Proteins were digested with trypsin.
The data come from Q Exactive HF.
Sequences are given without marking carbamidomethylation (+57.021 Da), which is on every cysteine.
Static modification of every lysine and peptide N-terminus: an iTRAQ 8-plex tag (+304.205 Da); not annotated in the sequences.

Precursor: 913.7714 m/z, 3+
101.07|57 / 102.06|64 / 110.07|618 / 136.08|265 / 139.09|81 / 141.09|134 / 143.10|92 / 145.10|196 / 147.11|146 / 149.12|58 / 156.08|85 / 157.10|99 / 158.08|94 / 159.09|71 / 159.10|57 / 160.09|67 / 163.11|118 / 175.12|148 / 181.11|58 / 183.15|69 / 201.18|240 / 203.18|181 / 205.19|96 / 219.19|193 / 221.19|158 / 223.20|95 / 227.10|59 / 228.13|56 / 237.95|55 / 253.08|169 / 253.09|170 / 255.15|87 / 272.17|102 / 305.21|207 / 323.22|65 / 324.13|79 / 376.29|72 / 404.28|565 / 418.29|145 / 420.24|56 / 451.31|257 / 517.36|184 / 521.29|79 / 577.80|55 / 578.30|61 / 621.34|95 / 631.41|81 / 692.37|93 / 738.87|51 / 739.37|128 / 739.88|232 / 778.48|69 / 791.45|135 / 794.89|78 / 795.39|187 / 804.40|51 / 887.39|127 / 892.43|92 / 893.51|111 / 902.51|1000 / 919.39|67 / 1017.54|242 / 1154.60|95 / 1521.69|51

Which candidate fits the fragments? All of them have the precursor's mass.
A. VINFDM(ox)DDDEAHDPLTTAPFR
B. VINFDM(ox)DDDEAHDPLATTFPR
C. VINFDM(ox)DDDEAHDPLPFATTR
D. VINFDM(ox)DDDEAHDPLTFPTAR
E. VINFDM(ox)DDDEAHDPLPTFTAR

B
The counts of b and y ions that match are 12 for A, 14 for B, 12 for C, 12 for D and 12 for E.

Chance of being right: 0.99
Peak labels: 102.06 E immonium | 110.07 H immonium | 175.12 y1 | 228.13 int(IN) | 255.15 y2-17 | 272.17 y2 | 324.13 int(AHD) | 376.29 a1 | 404.28 b1 | 517.36 b2 | 577.80 y10(2+) | 578.30 y10(2+) M+1 | 621.34 y5 | 631.41 b3 | 692.37 y6 | 778.48 b4 | 892.43 p-64(3+) | 893.51 b5 | 902.51 y8 | 919.39 b13(2+) | 1017.54 y9 | 1154.60 y10